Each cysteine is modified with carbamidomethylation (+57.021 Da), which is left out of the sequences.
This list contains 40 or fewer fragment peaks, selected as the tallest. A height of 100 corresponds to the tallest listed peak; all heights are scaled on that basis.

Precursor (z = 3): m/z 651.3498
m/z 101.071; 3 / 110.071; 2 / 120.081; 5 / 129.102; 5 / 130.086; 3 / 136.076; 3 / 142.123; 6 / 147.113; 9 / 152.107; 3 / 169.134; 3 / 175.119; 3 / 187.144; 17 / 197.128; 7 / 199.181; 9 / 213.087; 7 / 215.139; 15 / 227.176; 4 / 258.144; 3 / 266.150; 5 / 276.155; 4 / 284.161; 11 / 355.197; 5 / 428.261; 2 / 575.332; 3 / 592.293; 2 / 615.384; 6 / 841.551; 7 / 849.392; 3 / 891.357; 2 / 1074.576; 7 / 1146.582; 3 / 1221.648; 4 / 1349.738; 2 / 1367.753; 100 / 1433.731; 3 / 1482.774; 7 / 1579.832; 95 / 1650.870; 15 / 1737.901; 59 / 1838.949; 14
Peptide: LTSAPDPATVRPEEVLEK
Probability correct: 0.90
Modified residues: none
Formula: C85H142N22O30
Mass error: +0.7 ppm
Share of listed intensity explained: 81%
Bond coverage: 8 of 17
Neutral mass: 1951.028 Da
Order not fixed by the main ion series: P7-L16
Labelled peaks:
ion	m/z
y1+	147.113
y2+	276.155
y12+	1367.753
y13+	1482.774
y14+	1579.832
y15+	1650.870
y16+	1737.901
y17+	1838.949
b2+	215.139
y1-H2O+	129.102
y1-NH3+	130.086
y2-H2O+	258.144
y12-H2O+	1349.738
b2-H2O+	197.128
b3-H2O+	284.161
b4-H2O+	355.197
a2+	187.144
internal PD	213.087
internal ATVR	428.261

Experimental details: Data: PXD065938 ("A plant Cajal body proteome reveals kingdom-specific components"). The biological material was derived from Nicotiana benthamiana. Conditions of this sample: material: leaf nuclear fractions and isolated Cajal bodies; extract: fluorescence-activated sorted nuclei and particles, crosslink reversed; method: label-free, Orbitrap Exploris 480, top20 HCD; pooled peak list. Proteolytic enzyme: trypsin. The peak lists were processed by MaxQuant, which moves fragments of known charge to their 1+ m/z.